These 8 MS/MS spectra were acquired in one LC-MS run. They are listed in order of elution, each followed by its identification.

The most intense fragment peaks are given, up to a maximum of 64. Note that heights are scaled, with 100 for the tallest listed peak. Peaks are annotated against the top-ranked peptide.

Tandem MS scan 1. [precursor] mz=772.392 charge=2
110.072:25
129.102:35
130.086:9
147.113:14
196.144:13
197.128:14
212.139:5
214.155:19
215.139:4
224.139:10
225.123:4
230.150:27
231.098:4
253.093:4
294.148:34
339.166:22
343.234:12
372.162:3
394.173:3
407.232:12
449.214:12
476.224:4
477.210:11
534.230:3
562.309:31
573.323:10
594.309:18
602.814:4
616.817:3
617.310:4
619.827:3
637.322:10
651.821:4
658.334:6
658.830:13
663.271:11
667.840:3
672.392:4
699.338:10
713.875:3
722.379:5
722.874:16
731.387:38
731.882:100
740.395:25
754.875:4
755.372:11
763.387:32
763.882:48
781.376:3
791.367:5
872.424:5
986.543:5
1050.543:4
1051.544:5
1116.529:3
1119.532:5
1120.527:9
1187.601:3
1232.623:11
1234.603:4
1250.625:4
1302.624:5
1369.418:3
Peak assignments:
mz,ion
147.11,y1
294.15,y2
407.23,y3
637.32,y5
1050.54,y9
1187.60,y10
594.31,y10^2+
1302.62,y11
651.82,y11^2+
1250.63,b11
699.34,b12^2+
129.10,y1-18
130.09,y1-17
230.15,y2-64
343.23,y3-64
573.32,y5-64
672.39,y6-64
986.54,y9-64
562.31,y10-64^2+
224.14,b2-18
225.12,b2-17
339.17,b3-18
476.22,b4-18
477.21,b4-17
534.23,b5-17
663.27,b6-17
791.37,b7-17
1119.53,b10-18
1120.53,b10-17
1232.62,b11-18
616.82,b11-18^2+
617.31,b11-17^2+
214.16,a2
740.40,parent-64^2+
763.39,parent-18^2+
763.88,parent-17^2+
231.10,int(TE)
253.09,int(DH)
110.07,imm(H)
1051.54,y9 M+1
Best candidate: QLDHGEKVTELM(ox)K
Estimated probability: 0.99
Modified residues: oxidation on M12; Calculated mass: 1542.7712 Da; Source protein: ATP synthase subunit alpha (atpA, B6EHT9); Residues: 420-432

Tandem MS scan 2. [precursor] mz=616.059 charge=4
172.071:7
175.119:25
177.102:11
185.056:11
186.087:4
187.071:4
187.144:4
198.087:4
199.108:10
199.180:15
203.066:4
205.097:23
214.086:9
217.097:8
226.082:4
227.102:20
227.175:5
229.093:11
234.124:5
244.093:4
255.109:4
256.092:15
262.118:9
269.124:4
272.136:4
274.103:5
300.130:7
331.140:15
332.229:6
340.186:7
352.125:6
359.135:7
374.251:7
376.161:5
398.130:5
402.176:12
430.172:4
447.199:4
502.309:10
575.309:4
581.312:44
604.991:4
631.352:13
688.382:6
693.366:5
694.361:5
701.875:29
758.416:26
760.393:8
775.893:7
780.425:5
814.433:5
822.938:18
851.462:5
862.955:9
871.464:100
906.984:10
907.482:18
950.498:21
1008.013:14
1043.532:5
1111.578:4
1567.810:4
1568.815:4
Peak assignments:
mz,ion
175.12,y1
374.25,y3
502.31,y4
631.35,y5
760.39,y6
701.88,y11^2+
758.42,y12^2+
822.94,y13^2+
871.46,y14^2+
581.31,y14^3+
906.98,y15^2+
604.99,y15^3+
950.50,y16^2+
1008.01,y17^2+
1043.53,y18^2+
205.10,b2
262.12,b3
376.16,b4
447.20,b5
693.37,y11-17^2+
814.43,y13-17^2+
862.96,y14-17^2+
359.14,b4-17
430.17,b5-17
177.10,a2
234.12,a3
172.07,int(GN)
185.06,int(DS-18)
186.09,int(NA)
187.07,int(AD)
199.11,int(PE-28)
203.07,int(DS)
227.10,int(PE)
229.09,int(GGN)
256.09,int(ADS-18)
274.10,int(ADS)
300.13,int(GGNA)
340.19,int(PEL)
907.48,y15^2+ M+1
Best candidate: FGGNADSAPELPRELFEEQAKR
Estimated probability: 0.99
Modified residues: none; Calculated mass: 2460.2034 Da; Source protein: Trigger factor (tig, B6EHK2); Residues: 321-342

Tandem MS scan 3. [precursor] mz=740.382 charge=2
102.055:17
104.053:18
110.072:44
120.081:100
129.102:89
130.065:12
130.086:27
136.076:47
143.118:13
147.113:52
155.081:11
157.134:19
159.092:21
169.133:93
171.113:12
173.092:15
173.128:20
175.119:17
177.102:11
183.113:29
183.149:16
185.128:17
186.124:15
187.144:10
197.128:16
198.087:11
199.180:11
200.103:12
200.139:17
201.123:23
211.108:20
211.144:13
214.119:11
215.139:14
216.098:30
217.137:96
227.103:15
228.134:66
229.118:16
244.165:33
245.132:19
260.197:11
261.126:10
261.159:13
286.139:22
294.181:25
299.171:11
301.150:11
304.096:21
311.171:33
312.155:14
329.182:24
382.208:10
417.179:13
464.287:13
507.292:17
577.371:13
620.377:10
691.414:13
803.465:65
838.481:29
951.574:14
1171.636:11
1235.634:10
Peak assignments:
mz,ion
147.11,y1
260.20,y2
464.29,y4
577.37,y5
803.47,y7
1235.63,y11
245.13,b2
417.18,b4
129.10,y1-18
130.09,y1-17
1171.64,y11-64
217.14,a2
286.14,int(GDL)
304.10,int(MGD)
102.06,imm(E)
104.05,imm(M)
120.08,imm(F)
Best candidate: IMGDLM(ox)PELGFLK
Estimated probability: 0.99
Modified residues: oxidation on M6; Calculated mass: 1478.7513 Da; Source protein: Exported protein (VSAL_I2192, B6EIK7); Residues: 316-328

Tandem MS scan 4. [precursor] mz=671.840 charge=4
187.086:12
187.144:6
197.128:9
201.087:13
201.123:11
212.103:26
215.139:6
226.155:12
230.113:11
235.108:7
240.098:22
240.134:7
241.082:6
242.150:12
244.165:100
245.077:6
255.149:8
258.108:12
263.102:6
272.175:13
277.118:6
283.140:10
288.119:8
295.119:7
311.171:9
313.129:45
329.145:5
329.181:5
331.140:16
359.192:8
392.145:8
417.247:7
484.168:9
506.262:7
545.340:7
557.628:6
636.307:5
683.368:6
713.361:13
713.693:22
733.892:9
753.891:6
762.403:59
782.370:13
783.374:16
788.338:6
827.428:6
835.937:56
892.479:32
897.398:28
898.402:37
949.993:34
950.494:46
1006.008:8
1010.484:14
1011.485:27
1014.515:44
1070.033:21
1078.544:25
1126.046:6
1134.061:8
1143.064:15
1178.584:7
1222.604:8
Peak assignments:
mz,ion
417.25,y3
545.34,y4
683.37,y10^2+
733.89,y11^2+
762.40,y12^2+
835.94,y13^2+
557.63,y13^3+
892.48,y14^2+
949.99,y15^2+
1014.52,y16^2+
1078.54,y17^2+
1143.06,y18^2+
1178.58,y19^2+
242.15,b3
329.18,b4
753.89,y12-17^2+
827.43,y13-17^2+
1006.01,y16-17^2+
1070.03,y17-17^2+
1134.06,y18-18^2+
311.17,b4-18
1126.05,b20-17^2+
187.14,int(TI-28)
197.13,int(TI-18)
201.09,int(AE)
212.10,int(AAS-18)
215.14,int(TI)
230.11,int(AAS)
240.10,int(EQ-18)
245.08,int(ED)
258.11,int(EQ)
288.12,int(SAE)
329.15,int(AEQ)
950.49,y15^2+ M+1
Best candidate: VAASAEQEDLFGTIREMYQKLER
Estimated probability: 0.99
Modified residues: none; Calculated mass: 2683.3276 Da; Source protein: Ribosome-associated inhibitor A (raiA, B6EGD2); Residues: 63-85

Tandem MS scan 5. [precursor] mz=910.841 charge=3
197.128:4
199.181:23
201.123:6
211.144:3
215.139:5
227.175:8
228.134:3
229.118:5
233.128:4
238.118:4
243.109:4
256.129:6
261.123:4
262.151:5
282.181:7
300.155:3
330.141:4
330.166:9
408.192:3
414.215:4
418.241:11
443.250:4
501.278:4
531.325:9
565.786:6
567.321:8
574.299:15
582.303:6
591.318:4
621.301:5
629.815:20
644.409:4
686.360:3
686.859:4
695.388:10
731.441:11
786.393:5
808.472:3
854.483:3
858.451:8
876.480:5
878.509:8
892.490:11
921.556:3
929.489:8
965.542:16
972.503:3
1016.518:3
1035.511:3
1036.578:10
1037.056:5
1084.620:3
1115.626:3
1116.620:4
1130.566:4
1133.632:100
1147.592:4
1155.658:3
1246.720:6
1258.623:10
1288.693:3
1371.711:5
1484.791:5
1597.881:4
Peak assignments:
mz,ion
262.15,y2
418.24,y4
531.33,y5
644.41,y6
731.44,y7
878.51,y8
965.54,y9
1036.58,y10
1133.63,y11
567.32,y11^2+
1246.72,y12
227.18,b2
808.47,b7
921.56,b8
1084.62,b9
1155.66,b10
1484.79,b13
1597.88,b14
1115.63,y11-18
199.18,a2
201.12,int(SI)
211.14,int(IP)
238.12,int(PAS-18)
243.11,int(NQ)
256.13,int(PAS)
282.18,int(IPA)
330.14,int(SNQ)
414.22,int(LYH)
582.30,int(PALYH)
695.39,int(PALYHL)
1116.62,y11-18 M+1
Best candidate: LIPALYHLYASNQLPASFSILGVSR
Estimated probability: 0.99
Modified residues: none; Calculated mass: 2729.4905 Da; Source protein: Glucose-6-phosphate 1-dehydrogenase (zwf, B6ERV7); Residues: 23-47

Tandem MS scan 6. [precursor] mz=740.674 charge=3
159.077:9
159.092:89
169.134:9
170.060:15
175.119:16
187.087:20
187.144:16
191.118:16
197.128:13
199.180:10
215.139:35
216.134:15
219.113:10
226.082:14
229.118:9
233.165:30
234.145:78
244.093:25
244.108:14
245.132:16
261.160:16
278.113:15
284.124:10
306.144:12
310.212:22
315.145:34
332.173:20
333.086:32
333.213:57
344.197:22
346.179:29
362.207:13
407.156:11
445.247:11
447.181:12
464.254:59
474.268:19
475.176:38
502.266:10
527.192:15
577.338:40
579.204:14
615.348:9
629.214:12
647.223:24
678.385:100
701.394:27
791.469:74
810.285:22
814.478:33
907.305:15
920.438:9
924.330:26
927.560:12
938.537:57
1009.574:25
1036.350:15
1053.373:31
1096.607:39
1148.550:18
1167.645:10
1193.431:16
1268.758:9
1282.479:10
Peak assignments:
mz,ion
234.15,y2
333.21,y3
464.25,y4
577.34,y5
678.39,y6
791.47,y7
938.54,y8
1009.57,y9
1096.61,y10
1167.65,y11
315.15,b3
475.18,b4
647.22,b6
810.29,b7
924.33,b8
1053.37,b9
1282.48,b12
216.13,y2-18
629.21,b6-18
907.31,b8-17
1036.35,b9-17
1193.43,b11-18
447.18,a4
159.08,int(AS)
187.14,int(LT-28)
191.12,int(AF-28)
197.13,int(LT-18)
215.14,int(LT)
219.11,int(AF)
226.08,int(NE-18)
233.17,int(FL-28)
244.09,int(NE)
244.11,int(GW)
245.13,int(LM)
261.16,int(FL)
278.11,int(YN)
306.14,int(SAF)
333.09,int(C(cam)GD)
344.20,int(LMV)
346.18,int(TLM)
362.21,int(FLT)
407.16,int(YNE)
445.25,int(TLMV)
159.09,imm(W)
Best candidate: AGWC(cam)GDYNEASAFLTLMVSK
Estimated probability: 0.99
Modified residues: carbamidomethylation on C4; Calculated mass: 2219.0027 Da; Source protein: Oligopeptide transport system permease protein B (oppA, B6EH49); Residues: 451-470
Likely co-fragmented peptide: TSIKETEMLDFLINLGLER, 3+, precursor 741.40. Ions: y1 175.12, y4 474.27, y6 701.39, y7 814.48, b8 920.44, y8 927.56, b10 1148.55

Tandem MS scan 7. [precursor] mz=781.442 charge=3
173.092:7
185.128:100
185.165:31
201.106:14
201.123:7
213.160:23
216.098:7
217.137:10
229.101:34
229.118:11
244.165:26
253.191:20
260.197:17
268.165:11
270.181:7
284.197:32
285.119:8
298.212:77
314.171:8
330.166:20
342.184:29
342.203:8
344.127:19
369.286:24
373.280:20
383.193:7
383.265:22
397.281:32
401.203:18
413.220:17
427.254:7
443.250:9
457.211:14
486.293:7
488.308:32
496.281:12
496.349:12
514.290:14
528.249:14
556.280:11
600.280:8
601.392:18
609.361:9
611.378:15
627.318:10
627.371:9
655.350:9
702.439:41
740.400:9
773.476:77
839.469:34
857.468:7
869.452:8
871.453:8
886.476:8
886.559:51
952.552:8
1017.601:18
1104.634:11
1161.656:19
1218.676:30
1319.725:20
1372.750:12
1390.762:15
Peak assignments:
mz,ion
260.20,y2
373.28,y3
488.31,y4
601.39,y5
702.44,y6
773.48,y7
886.56,y8
1017.60,y9
1104.63,y10
1161.66,y11
1218.68,y12
1319.73,y13
1390.76,y14
185.13,b2
298.21,b3
397.28,b4
496.35,b5
611.38,b6
839.47,b8
952.55,b9
1372.75,y14-18
857.47,y17-18^2+
369.29,a4
173.09,int(AT)
185.17,int(LV-28)
201.11,int(PM-28)
201.12,int(LD-28)
213.16,int(LV)
216.10,int(TGG)
229.10,int(PM)
229.12,int(LD)
284.20,int(ALV)
314.17,int(VVD)
330.17,int(TLD)
342.18,int(PML)
342.20,int(LDL)
344.13,int(DPM)
383.27,int(ALVV)
401.20,int(ATLD)
413.22,int(PMLA)
427.25,int(LVVD)
443.25,int(TLDL)
457.21,int(DPML)
Best candidate: IALVVDPMLATGGSMIATLDLLK
Estimated probability: 0.99
Modified residues: none; Calculated mass: 2341.3001 Da; Source protein: Uracil phosphoribosyltransferase (upp, B6EJU2); Residues: 125-147

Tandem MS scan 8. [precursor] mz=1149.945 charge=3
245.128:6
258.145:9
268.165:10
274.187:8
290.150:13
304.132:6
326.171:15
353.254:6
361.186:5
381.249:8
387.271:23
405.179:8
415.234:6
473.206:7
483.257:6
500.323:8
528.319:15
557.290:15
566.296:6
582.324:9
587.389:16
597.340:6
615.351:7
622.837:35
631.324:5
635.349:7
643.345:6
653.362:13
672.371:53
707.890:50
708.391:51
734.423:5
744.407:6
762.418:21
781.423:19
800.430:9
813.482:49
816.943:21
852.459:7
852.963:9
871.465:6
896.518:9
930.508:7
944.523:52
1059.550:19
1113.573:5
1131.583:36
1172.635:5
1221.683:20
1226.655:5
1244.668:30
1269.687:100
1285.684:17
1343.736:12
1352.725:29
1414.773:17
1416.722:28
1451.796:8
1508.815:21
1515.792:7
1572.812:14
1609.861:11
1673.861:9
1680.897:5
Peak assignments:
mz,ion
274.19,y2
387.27,y3
587.39,y5
813.48,y7
944.52,y8
1059.55,y9
1172.64,y10
1269.69,y11
635.35,y11^2+
1416.72,y12
1515.79,y13
1572.81,y14
1673.86,y15
245.13,b2
415.23,b4
528.32,b5
615.35,b6
762.42,b7
930.51,b9
1131.58,b12
1244.67,b13
1343.74,b14
1414.77,b15
1352.73,y12-64
1451.80,y13-64
1508.82,y14-64
1609.86,y15-64
1680.90,y16-64
597.34,b6-18
744.41,b7-18
1113.57,b12-18
1226.66,b13-18
500.32,a5
734.42,a7
258.15,int(GIS)
268.17,int(PLG)
290.15,int(AFA)
304.13,int(GVM(ox))
326.17,int(PLD)
361.19,int(AFAA)
381.25,int(PLGI)
405.18,int(TGVM(ox))
473.21,int(M(ox)PLD)
483.26,int(PAGSGL)
Best candidate: FPLGISFPAGSGLVAFAAATGVM(ox)PLDMPESILVR
Estimated probability: 0.95
Modified residues: oxidation on M23; Calculated mass: 3446.7982 Da; Source protein: Aconitate hydratase B (acnB, B6EL27); Residues: 499-532

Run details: Derived from Aliivibrio salmonicida LFI1238. Conditions of this sample: strain: LFI1238; medium: minimal medium with 1% beta-chitin as sole carbon source; time: mid-exponential phase. Protein digestion was performed with trypsin. Fragment spectra were generated by HCD and measured on Q Exactive.